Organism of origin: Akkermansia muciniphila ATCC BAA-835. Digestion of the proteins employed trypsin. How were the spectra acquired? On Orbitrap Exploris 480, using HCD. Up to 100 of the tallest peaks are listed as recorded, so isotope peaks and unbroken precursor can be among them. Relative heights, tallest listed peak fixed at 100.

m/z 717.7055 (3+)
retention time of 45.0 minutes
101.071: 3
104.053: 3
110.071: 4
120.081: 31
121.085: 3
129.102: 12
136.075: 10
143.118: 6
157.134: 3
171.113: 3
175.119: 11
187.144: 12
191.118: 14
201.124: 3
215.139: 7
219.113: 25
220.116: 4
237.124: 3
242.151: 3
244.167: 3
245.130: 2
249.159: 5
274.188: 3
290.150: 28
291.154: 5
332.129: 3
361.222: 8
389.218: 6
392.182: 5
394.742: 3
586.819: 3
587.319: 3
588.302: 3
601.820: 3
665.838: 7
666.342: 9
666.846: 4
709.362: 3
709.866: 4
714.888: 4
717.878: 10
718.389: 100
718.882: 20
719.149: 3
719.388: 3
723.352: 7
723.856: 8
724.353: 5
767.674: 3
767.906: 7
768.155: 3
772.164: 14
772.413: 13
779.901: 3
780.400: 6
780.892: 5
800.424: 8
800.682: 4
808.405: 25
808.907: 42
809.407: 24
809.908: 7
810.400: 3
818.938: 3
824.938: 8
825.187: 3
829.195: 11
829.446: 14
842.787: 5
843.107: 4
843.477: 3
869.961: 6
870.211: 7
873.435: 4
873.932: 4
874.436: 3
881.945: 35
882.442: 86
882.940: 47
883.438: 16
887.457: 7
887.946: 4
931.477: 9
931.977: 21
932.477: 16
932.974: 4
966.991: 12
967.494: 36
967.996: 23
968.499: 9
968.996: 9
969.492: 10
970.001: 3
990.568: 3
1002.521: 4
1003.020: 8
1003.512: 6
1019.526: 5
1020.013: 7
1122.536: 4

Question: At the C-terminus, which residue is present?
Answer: R (arginine).

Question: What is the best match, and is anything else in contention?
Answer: FAAVFGLDETLLRGMMSHR
P(correct): 90%
Next best: none in contention

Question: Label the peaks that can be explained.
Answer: 104.053 -> Imm-M, 110.071 -> Imm-H, 120.081 -> Imm-F, 121.085 -> Imm-F iso1, 175.119 -> y1, 191.118 -> a2, 219.113 -> b2, 220.116 -> b2 iso1, 242.151 -> internal AAV, 290.150 -> b3, 291.154 -> b3 iso1, 361.222 -> a4, 389.218 -> b4, 665.838 -> y11^2, 666.342 -> y11^2 iso1, 666.846 -> y11^2 iso2, 723.352 -> y12^2, 723.856 -> y12^2 iso1, 724.353 -> y12^2 iso2, 779.901 -> y13^2, 808.405 -> y14^2, 808.907 -> y14^2 iso1, 809.407 -> y14^2 iso2, 809.908 -> y14^2 iso3, 881.945 -> y15^2, 931.477 -> y16^2, 966.991 -> y17^2

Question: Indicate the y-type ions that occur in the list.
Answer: y1, y11, y12, y13, y14, y15, y16 and y17.

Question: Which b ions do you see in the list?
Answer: b2, b3 and b4.

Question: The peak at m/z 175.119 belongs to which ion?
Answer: m/z 175.119 corresponds to y1, i.e. the last residue (R), charge 1+.

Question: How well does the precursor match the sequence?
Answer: The error is +8.4 ppm relative to the theoretical m/z of 717.6994.